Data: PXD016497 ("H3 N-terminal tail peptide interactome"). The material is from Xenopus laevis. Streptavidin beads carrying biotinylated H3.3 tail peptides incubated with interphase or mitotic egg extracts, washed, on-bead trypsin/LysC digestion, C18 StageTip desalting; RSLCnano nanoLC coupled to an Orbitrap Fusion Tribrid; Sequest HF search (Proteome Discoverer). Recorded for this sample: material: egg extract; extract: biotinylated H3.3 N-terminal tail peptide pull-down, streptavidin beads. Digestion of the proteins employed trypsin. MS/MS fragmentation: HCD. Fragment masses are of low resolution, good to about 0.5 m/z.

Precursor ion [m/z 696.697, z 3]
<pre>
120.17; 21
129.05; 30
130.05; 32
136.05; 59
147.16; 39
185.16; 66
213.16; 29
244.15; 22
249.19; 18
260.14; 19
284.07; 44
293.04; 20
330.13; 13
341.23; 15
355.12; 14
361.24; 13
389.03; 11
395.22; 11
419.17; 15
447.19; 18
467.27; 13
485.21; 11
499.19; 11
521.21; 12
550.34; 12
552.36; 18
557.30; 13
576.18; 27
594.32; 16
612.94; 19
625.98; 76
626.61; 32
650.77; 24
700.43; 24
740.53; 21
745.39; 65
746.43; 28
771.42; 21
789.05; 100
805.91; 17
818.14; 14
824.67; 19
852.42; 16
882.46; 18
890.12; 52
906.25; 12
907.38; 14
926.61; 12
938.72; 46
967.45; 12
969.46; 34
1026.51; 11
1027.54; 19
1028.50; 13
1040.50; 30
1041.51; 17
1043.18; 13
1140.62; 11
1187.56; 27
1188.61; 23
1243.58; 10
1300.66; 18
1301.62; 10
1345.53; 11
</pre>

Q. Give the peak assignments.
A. 120.17 (imm. F) | 129.05 (y1-H2O) | 130.05 (y1-NH3) | 136.05 (imm. Y) | 147.16 (y1) | 185.16 (a2) | 213.16 (b2) | 260.14 (y2) | 361.24 (y3) | 485.21 (y8 2+) | 521.21 (y9 2+) | 594.32 (y10 2+) | 625.98 (y16 3+) | 650.77 (y11 2+) | 745.39 (y6) | 746.43 (y6 isotope) | 771.42 (b14 2+) | 852.42 (y14-H2O 2+) | 882.46 (y7) | 890.12 (y15 2+) | 938.72 (y16 2+) | 969.46 (y8) | 1040.50 (y9) | 1041.51 (y9 isotope) | 1187.56 (y10) | 1188.61 (y10 isotope) | 1300.66 (y11) | 1301.62 (y11 isotope)

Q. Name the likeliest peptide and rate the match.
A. {"VLPGEYEIFASHPTWTLK": "confident, 99%"}

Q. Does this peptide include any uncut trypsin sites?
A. No site was missed.

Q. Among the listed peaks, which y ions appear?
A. y1, y2, y3, y6, y7, y8, y9, y10, y11, y15 and y16.